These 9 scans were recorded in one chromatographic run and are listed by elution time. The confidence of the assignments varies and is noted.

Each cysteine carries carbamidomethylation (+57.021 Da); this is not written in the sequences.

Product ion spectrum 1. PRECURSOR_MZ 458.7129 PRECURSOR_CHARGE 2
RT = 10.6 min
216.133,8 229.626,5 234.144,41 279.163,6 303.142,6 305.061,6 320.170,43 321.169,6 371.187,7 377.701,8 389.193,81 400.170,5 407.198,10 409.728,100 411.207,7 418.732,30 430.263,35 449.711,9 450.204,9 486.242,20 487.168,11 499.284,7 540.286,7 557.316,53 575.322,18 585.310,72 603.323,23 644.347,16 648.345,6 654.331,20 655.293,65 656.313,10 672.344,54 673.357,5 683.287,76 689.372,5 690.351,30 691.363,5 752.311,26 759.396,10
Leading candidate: unidentified

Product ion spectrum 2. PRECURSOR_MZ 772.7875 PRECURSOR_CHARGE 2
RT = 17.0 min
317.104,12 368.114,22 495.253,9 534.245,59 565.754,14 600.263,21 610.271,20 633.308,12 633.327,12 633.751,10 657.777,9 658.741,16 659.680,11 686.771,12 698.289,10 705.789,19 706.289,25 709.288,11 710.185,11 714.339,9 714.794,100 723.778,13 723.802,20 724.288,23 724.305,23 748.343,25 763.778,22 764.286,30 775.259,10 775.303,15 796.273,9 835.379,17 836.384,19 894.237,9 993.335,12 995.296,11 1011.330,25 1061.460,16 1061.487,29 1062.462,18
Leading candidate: no reliable match

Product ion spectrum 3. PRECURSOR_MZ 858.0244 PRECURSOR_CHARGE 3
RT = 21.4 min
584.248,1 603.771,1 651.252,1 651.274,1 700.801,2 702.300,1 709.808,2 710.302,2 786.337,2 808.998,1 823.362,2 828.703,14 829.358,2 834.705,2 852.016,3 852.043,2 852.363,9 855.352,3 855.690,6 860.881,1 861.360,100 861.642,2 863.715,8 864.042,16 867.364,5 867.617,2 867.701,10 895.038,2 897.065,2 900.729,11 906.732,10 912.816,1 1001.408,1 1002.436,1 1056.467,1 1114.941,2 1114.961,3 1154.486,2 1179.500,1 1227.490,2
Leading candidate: no confident match

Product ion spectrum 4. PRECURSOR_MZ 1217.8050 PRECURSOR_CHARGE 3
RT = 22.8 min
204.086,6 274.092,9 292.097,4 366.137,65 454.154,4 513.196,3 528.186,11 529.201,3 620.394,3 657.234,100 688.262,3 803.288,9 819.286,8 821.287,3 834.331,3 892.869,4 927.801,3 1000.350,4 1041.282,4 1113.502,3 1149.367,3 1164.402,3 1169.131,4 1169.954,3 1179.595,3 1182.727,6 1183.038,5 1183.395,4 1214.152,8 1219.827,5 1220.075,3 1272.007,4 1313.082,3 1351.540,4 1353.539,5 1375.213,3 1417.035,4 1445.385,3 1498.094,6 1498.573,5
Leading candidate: unknown

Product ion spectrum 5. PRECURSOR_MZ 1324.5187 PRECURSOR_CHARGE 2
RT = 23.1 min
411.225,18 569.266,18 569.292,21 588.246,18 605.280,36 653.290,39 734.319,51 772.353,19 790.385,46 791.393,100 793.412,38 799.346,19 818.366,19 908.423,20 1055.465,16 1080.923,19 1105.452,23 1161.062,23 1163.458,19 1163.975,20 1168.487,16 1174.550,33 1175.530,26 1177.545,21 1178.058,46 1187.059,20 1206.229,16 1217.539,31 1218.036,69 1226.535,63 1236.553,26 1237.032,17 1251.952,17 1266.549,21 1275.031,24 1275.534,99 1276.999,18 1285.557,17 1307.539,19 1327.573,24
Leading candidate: unassigned

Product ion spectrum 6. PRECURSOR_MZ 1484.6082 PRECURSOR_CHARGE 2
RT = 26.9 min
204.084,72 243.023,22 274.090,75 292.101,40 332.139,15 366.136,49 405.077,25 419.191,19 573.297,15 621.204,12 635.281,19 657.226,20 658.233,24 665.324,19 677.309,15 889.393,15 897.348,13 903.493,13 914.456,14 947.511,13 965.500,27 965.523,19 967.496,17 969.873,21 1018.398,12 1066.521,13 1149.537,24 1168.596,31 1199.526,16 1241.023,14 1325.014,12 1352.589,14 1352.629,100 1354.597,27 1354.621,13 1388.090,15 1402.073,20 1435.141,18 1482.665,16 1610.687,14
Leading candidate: not identified

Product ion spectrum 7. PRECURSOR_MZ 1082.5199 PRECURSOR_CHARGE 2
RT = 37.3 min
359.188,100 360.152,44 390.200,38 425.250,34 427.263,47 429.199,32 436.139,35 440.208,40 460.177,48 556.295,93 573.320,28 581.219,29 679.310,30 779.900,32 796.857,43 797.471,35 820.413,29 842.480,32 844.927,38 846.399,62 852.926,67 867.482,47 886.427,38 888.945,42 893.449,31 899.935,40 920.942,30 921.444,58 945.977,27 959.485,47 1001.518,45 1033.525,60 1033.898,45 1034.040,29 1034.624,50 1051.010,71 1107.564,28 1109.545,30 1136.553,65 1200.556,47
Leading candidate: unassigned

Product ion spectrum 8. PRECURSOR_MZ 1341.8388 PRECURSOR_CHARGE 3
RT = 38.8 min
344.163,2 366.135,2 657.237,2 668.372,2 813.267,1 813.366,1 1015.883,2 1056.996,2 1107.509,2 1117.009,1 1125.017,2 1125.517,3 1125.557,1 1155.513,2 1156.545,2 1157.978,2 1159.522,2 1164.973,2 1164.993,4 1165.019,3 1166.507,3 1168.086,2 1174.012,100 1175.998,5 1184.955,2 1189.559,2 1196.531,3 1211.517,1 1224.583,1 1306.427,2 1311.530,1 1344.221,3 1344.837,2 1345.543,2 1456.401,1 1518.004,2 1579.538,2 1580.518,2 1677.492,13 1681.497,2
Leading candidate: unidentified

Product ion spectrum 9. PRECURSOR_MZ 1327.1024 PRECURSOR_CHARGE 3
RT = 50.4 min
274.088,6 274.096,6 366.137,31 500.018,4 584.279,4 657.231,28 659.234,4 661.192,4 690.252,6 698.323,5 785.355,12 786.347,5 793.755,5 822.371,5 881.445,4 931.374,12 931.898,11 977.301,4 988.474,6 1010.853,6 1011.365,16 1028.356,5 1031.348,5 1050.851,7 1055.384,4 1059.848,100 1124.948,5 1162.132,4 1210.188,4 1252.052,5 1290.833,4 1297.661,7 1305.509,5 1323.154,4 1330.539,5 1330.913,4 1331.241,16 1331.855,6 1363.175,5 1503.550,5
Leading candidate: not identified

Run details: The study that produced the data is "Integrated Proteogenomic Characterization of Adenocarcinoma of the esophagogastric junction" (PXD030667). The analysed material came from Homo sapiens. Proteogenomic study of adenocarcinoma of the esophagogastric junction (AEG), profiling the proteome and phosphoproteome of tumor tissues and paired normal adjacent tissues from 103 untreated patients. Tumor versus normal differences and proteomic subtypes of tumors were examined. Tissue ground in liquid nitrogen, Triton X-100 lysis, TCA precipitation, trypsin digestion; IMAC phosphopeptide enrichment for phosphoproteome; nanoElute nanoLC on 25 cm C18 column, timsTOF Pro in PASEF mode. Proteins were cut into peptides with trypsin.